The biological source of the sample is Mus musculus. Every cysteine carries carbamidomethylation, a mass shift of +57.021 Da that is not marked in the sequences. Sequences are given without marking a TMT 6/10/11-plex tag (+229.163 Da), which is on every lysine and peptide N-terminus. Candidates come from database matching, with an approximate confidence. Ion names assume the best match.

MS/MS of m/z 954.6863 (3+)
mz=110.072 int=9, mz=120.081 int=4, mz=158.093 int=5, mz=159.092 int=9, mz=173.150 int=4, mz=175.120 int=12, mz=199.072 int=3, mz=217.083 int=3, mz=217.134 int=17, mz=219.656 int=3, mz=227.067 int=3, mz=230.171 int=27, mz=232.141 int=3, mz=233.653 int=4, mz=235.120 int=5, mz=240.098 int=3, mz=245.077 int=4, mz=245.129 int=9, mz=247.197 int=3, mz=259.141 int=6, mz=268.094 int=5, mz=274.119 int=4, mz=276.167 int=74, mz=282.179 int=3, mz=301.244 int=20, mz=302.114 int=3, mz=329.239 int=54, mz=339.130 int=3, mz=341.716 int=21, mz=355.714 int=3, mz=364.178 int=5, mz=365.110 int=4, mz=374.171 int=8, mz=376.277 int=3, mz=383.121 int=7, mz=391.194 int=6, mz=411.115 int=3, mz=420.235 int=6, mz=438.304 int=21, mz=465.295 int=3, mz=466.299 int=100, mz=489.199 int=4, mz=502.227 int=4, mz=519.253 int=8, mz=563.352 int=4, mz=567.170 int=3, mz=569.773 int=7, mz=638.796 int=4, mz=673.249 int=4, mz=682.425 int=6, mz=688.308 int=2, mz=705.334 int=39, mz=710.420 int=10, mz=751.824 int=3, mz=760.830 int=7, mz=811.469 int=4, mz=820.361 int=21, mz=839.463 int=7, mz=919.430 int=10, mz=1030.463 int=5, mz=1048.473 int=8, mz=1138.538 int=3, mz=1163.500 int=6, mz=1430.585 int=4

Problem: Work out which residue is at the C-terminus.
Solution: Residue: arginine (R).

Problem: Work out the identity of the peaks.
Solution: {"y(1) +R": 175.120, "y(2) +T": 276.167, "y(3) +D": 391.194, "y(4) +Q": 519.253, "y(5) +W": 705.334, "y(6) +D": 820.361, "y(7) +V": 919.430, "y(8) +E": 1048.473, "y(9) +D": 1163.500, "b(1) +V": 329.239, "b(2) +H": 466.299, "b(2)^2": 233.653, "b(3) +P": 563.352, "b(3)^2": 282.179, "b(4) +F": 710.420, "b(4)^2": 355.714, "b(5) +E": 839.463, "b(5)^2": 420.235, "y(1)-NH3": 158.093, "y(2)-NH3": 259.141, "y(3)-NH3": 374.171, "y(4)-NH3": 502.227, "y(5)-NH3": 688.308, "y(8)-H2O": 1030.463, "b(8)-H3PO4": 1138.538, "b(8)-H3PO4^2": 569.773, "a(1)": 301.244, "a(2)": 438.304, "a(4)": 682.425, "a(5)": 811.469, "DT-H2O internal": 199.072, "DT internal": 217.083, "PF-CO internal": 217.134, "ED-H2O internal": 227.067, "HP internal": 235.120, "ED internal": 245.077, "PF internal": 245.129, "DW-CO internal": 274.119, "DW internal": 302.114, "PFED internal": 489.199, "immonium H": 110.072, "immonium F": 120.081, "immonium W": 159.092, "whole tag": 230.171}

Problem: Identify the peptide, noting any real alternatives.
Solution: VHPFEDS(ph)DS(ph)S(ph)EDEVDWQDTR
Match probability: 99%
Other candidates: none

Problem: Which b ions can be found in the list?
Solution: b1, b2, b3, b4 and b5.

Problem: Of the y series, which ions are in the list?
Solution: y1, y2, y3, y4, y5, y6, y7, y8 and y9.

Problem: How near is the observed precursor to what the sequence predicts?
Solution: Using the theoretical m/z of 954.6855, one obtains an error of +0.8 ppm.